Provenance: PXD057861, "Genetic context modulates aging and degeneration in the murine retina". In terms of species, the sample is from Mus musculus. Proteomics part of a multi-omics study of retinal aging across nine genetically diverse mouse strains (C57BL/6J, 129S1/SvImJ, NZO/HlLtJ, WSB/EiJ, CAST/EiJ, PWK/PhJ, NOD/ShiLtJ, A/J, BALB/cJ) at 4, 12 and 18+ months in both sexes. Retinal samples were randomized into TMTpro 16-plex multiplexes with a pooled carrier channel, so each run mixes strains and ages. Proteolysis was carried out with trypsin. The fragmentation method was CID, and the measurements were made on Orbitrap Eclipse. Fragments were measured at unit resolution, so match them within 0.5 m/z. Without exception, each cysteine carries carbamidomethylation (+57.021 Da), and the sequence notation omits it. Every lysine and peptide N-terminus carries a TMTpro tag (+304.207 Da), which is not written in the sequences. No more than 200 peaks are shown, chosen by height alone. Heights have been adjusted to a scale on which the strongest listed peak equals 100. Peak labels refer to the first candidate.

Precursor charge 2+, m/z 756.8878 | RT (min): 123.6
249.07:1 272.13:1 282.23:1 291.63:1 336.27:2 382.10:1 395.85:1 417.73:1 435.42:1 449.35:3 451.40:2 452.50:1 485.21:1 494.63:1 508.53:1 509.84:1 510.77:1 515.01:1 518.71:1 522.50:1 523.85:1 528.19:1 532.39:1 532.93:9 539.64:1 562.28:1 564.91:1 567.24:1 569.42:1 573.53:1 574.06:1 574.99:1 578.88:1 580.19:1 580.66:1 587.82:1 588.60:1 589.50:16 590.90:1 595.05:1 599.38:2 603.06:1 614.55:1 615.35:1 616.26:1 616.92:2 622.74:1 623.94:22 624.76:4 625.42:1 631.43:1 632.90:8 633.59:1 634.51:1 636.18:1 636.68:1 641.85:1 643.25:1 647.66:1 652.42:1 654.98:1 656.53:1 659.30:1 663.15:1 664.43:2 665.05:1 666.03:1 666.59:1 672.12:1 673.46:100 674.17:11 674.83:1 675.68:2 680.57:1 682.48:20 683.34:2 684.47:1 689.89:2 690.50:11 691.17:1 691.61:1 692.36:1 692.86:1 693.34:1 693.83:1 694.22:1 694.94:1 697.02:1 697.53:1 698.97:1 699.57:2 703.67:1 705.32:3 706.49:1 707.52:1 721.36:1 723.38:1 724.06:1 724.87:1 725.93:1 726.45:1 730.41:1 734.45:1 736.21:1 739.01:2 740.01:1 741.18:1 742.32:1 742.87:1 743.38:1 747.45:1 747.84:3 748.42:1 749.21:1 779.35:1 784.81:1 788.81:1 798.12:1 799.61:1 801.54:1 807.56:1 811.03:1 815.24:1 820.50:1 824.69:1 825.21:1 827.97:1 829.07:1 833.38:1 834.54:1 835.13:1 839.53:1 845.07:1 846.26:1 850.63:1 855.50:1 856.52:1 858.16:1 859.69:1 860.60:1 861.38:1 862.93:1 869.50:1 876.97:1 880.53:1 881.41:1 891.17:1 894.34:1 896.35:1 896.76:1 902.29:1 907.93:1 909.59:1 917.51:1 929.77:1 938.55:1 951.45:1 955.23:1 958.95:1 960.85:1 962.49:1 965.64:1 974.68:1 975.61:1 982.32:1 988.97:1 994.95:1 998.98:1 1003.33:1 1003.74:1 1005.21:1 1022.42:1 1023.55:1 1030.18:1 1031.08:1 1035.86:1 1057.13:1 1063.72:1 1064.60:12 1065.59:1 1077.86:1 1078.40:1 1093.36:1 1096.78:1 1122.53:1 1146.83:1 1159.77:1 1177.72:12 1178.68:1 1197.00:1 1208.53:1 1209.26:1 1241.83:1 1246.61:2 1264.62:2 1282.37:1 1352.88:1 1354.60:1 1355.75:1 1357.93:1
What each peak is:
| m/z | ion |
|---|---|
| 336.27 | y3 +SVM |
| 449.35 | y4 +I |
| 1064.60 | b7 |
| 1177.72 | b8 +I |
| 1264.62 | b9 +S |
| 1246.61 | b9-18 |
| 747.84 | precursor-18^2 |
| 1065.59 | b7 13C |
| 1178.68 | b8 13C |
Match: DSWNSGIISVM
Estimated probability: 0.90
Modifications: only the fixed ones | Formula: C60[13C]7H106N14[15N]2O21S | Calculated mass: 1511.7615 Da | Mass error: -0.3 ppm | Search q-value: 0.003 | Taxon: Mus musculus | Termini: one end was not made by the enzyme | Order not fixed by the main ion series: D1-I7, V10-M11